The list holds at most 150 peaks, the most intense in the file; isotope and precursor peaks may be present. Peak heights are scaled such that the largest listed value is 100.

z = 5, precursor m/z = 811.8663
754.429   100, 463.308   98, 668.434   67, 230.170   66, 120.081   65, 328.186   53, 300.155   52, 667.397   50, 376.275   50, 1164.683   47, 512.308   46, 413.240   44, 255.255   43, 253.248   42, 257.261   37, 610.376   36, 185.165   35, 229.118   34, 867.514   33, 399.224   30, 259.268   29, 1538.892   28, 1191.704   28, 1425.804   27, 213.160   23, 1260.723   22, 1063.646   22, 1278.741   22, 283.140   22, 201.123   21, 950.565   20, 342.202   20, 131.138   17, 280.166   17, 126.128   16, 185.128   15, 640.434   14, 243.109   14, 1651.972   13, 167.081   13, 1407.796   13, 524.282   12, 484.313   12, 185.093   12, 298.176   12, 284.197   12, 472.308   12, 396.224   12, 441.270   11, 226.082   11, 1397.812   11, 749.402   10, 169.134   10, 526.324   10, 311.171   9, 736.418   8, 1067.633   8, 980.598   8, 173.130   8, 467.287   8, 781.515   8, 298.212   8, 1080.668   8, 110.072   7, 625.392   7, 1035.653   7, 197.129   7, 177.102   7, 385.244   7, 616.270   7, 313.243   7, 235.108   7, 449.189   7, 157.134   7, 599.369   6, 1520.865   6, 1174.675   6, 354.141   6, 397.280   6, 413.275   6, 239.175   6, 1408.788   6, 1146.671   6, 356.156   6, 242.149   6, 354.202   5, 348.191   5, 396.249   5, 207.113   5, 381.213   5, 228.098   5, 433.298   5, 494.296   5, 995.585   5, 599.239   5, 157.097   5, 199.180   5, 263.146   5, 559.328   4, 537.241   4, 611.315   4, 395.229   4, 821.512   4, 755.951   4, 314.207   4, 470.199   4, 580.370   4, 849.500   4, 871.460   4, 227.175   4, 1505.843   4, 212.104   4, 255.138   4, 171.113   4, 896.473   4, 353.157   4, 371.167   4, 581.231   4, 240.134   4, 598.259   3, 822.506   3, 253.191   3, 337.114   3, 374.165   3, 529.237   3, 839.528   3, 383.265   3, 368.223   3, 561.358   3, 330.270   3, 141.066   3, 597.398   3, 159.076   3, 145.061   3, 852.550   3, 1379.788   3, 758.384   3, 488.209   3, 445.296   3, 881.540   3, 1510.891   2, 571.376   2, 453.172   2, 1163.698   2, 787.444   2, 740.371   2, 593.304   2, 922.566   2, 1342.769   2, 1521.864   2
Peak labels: y1 = 376.275 | y2 = 463.308 | y3 = 610.376 | y4 = 667.397 | y5 = 754.429 | y6 = 867.514 | y7 = 980.598 | y8 = 1067.633 | y9 = 1164.683 | b2 = 213.160 | b3 = 328.186 | b4 = 441.270 | b5 = 512.308 | b6 = 625.392 | b8 = 821.512 | y2-H2O = 445.296 | y5-H2O = 736.418 | y6-H2O = 849.500 | y9-H2O = 1146.671 | b5-H2O = 494.296 | a2 = 185.165 | a4 = 413.275 | a5 = 484.313 | a6 = 597.398 | PSL-H2O internal = 280.166 | PGQ internal = 283.140 | PSL internal = 298.176 | LAI internal = 298.212 | DLA internal = 300.155 | PVN internal = 311.171 | LLS internal = 314.207 | LDL internal = 342.202 | SFL internal = 348.191 | QNQ internal = 371.167 | SGTQ internal = 374.165 | PGQL internal = 396.224 | LDLA internal = 413.240 | PGQLQ internal = 524.282 | VNK[+229.1629] internal = 571.376 | PGQLQS internal = 611.315 | PVNK[+229.1629] internal = 668.434 | PVNK[+229.1629]PG internal = 822.506 | imm(F) = 120.081 | intact tag = 230.170 | reporter ion = 126.128 | reporter ion = 131.138
Peptide: VLDLAIPVNK[+229.1629]PGQLQSFLLSGTQNQPSLLSGFSK[+229.1629]
Confidence in the match: 90%
Modifications: a TMT 6/10/11-plex tag on K10 and a TMT 6/10/11-plex tag on K34 | Elemental formula: C179[13C]8H306N44[15N]2O53 | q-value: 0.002 | Measured neutral mass: 4054.295 Da

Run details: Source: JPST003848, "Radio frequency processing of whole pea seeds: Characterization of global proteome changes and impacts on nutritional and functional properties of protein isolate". Organism of origin: Lathyrus oleraceus subsp. oleraceus. Experimental condition: material: seed protein isolate. Digestion: trypsin. Mass spectrometer: Q Exactive.